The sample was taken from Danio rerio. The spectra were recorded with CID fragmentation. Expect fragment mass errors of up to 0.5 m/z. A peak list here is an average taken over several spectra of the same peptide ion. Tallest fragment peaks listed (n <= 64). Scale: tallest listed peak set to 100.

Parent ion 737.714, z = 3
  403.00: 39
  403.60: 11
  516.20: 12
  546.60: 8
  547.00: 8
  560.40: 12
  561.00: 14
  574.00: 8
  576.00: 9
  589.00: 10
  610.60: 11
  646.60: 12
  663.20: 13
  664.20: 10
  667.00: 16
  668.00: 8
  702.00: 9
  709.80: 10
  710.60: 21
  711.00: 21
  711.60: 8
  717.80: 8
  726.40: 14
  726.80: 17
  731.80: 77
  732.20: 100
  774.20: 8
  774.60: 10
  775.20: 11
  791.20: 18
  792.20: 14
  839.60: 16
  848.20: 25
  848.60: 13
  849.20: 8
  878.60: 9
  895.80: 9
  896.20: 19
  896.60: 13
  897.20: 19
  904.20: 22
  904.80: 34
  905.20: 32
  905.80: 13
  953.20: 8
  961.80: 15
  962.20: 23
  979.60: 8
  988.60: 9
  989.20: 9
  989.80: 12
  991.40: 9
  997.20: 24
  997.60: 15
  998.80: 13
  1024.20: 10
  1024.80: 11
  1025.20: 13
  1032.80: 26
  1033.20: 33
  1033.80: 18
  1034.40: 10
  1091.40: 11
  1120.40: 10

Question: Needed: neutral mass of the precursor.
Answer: Result 2210.120 Da; calc: (m/z − 1.00728) × 3.

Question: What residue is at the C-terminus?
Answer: Lysine, symbol K.

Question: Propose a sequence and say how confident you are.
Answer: VATFFGCIGTDHFGEILKQK
Chance of being right: 95%
Other candidates: none found

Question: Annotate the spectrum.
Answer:
403.00 → y3
516.20 → y4
726.40 → b7
731.80 → prec-H2O+++
848.60 → b16++
897.20 → y16++
904.80 → b17++
1033.20 → b19++

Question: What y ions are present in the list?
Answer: y3, y4 and y16.

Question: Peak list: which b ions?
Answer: b7, b16, b17 and b19.